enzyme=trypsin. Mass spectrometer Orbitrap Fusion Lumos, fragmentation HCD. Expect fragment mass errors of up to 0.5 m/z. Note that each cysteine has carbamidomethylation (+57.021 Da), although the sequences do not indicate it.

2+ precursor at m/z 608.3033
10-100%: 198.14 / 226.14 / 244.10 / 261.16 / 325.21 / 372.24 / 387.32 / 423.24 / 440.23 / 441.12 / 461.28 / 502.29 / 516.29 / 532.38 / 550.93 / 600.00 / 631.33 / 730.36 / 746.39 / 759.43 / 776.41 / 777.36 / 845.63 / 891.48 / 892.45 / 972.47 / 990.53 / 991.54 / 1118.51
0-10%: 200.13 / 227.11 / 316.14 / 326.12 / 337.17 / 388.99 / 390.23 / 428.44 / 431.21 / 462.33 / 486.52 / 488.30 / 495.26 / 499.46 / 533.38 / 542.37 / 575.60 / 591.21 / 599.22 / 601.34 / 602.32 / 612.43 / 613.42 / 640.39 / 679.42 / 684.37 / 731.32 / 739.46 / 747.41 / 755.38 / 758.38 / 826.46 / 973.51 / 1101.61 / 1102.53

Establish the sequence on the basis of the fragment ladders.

At charge 2+, a precursor m/z of 608.3033 gives a neutral mass of 1214.592 Da.

Take water plus a proton (19.018) as the start and read the y series from the C-terminus:
y2 261.16: +242.14 = a gap, perhaps E + L/I, or K/Q + N
y3 390.23: +129.07 = E
y4 461.28: +71.05 = A
y5 532.38: +71.10 = A
y6 679.42: +147.04 = F
y7 776.41: +96.99 = P
y8 891.48: +115.07 = D
y9 990.53: +99.05 = V
y10 1118.51: +127.98 = K/Q
The gap from the last y ion to the whole peptide (MH+) is 97.09, which corresponds to P

b series, reading in from the N-terminus, initial value a proton (1.007):
b2 226.14: +225.13 = a gap, perhaps K/Q + P
b3 325.21: +99.07 = V
b4 440.23: +115.02 = D
b6 684.37: +244.14 = a gap, perhaps D + E, or F + P, or L/I + M, or M(+15.99) + P
b7 755.38: +71.01 = A
b8 826.46: +71.08 = A
Gap from the last b ion to MH+ - H2O: 371.13 = a stretch of undetermined residues

Putting the steps together: P(K/Q)VDPFAAE[gap 242.14]. This is not a full sequence.

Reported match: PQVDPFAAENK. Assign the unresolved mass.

242.14: NK, 242.138 by calculation
Whole peptide: calculated 1214.593 Da, measured 1214.592.

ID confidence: very strong, 99%
Fragment ions: 261.16 = y2+, 390.23 = y3+, 461.28 = y4+, 532.38 = y5+, 679.42 = y6+, 776.41 = y7+, 891.48 = y8+, 990.53 = y9+, 1118.51 = y10+, 226.14 = b2+, 325.21 = b3+, 440.23 = b4+, 684.37 = b6+, 755.38 = b7+, 826.46 = b8+, 244.10 = y2-NH3+, 372.24 = y3-H2O+, 758.38 = y7-H2O+, 759.43 = y7-NH3+, 972.47 = y9-H2O+, 1101.61 = y10-NH3+, 550.93 = y10-H2O++, 423.24 = b4-NH3+, 198.14 = a2+, 599.22 = precursor-H2O++, 441.12 = b4+ iso1, 462.33 = y4+ iso1, 533.38 = y5+ iso1, 777.36 = y7+ iso1, 892.45 = y8+ iso1, 991.54 = y9+ iso1